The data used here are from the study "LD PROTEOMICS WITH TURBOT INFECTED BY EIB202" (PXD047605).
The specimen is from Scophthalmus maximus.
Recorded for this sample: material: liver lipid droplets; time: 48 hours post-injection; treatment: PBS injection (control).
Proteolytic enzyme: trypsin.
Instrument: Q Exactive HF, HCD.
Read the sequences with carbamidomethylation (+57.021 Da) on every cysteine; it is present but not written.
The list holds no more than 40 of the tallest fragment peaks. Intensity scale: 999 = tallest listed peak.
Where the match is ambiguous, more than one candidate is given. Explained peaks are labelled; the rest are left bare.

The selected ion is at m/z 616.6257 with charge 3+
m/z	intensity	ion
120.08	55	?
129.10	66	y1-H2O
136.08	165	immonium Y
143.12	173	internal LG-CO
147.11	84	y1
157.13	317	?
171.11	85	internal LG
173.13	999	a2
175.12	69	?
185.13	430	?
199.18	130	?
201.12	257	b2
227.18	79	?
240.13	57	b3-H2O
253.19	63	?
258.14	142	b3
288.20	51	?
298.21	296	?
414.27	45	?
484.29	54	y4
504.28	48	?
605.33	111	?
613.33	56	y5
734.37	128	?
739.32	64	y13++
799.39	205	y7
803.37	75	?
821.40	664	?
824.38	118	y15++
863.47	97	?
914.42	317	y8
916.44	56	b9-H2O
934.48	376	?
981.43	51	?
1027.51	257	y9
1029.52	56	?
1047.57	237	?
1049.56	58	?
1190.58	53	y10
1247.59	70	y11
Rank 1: SLGLDDGYLDGEESHIK - 0.99
Modifications: none | Calculated monoisotopic mass: 1846.8585 Da | Precursor mass error: -1.7 ppm | Share of listed intensity explained: 49% | Backbone bonds with an ion: 11 of 16 | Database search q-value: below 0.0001
Probable co-eluting peptide: AILLSETSEIR (2+), giving y1 175.12, b2 185.13, y2 288.20, b3 298.21, y4 504.28, y5 605.33, y6 734.37, y7 821.40, y8 934.48, y9 1047.57